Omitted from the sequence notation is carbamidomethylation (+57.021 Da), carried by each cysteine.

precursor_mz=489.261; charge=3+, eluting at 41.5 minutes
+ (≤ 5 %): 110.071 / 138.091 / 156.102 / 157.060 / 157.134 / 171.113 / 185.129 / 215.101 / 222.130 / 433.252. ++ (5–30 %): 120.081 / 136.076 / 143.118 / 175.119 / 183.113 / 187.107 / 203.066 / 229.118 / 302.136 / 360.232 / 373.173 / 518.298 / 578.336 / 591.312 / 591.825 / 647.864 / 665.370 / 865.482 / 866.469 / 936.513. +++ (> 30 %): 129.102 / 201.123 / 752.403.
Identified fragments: y1 at 175.119; y3 at 360.232; y5 at 578.336; y6 at 665.370; y7 at 752.403; y8 at 865.482; y8++ at 433.252; y9 at 936.513; y10++ at 518.298; b2 at 229.118; a2 at 201.123; internal VA-CO at 143.118; internal AL-CO at 157.134; internal VA at 171.113; internal AL at 185.129; internal DV-CO at 187.107; internal SD at 203.066; internal DV at 215.101; internal SDV at 302.136; internal SDVA at 373.173; F immonium at 120.081
Possible sequences:
* DLSDVALSSFAGKR, 99%
Modified residues: none
Calculated mass: 1464.7573 Da
Intensity explained: 81%
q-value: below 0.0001
Precursor neutral mass: 1464.761 Da
Residues the ladder does not order: D1-L2, S3-D4, F10-A11, G12-K13

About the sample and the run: The protease here was trypsin. Fragmentation: HCD; instrument: Q Exactive HF.